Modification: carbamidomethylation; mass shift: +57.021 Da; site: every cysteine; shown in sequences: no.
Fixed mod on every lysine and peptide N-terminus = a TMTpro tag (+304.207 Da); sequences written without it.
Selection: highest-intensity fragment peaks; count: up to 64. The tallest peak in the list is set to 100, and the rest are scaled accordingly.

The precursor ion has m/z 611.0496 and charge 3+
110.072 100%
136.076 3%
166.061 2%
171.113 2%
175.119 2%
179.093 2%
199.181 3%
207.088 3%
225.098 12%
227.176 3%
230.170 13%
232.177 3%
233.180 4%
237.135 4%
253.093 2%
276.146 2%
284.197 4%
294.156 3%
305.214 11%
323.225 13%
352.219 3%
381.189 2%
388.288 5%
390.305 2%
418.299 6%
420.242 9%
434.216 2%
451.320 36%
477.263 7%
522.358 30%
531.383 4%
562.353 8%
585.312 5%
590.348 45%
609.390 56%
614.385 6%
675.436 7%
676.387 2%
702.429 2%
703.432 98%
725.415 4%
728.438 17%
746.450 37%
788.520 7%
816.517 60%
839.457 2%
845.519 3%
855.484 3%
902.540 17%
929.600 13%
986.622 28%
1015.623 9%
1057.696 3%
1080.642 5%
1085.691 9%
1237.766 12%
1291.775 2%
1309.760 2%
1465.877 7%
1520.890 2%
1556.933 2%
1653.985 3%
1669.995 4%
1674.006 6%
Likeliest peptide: DGLLIIGVHSAK
Probability correct: 0.99
PTMs: only the fixed ones
Molecular formula: C71[13C]14H145N17[15N]4O22
Precursor error: +2.5 ppm
Explained intensity: 82%
Bonds covered: 11 of 11
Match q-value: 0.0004
Source protein: NHL repeat-containing protein 2 (NHLRC2, Q8NBF2)
Location: 111-122
Measured neutral mass: 1830.127 Da
Assigned peaks:
- imm(H), 110.072
- internal GL, 171.113
- internal LL-CO, 199.181
- internal HS-H2O, 207.088
- internal HS, 225.098
- internal LL, 227.176
- internal VH, 237.135
- internal GLL, 284.197
- internal GVH, 294.156
- intact tag, 305.214
- internal GVHS, 381.189
- b1, 420.242
- y1, 451.320
- b2, 477.263
- y2, 522.358
- a3, 562.353
- b3, 590.348
- y3, 609.390
- a4, 675.436
- b4, 703.432
- y4-H2O, 728.438
- y4, 746.450
- a5, 788.520
- b5, 816.517
- y5, 845.519
- y6, 902.540
- b6, 929.600
- b7, 986.622
- y7, 1015.623
- a8, 1057.696
- b8, 1085.691
- b10-H2O, 1291.775

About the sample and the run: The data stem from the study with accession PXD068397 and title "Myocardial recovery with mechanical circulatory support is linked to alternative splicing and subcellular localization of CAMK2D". Sample: Homo sapiens. Proteins were digested with trypsin. Spectra were acquired on Q Exactive HF-X. Multiply charged fragments may be listed at their singly charged m/z, since the data were charge-deconvoluted.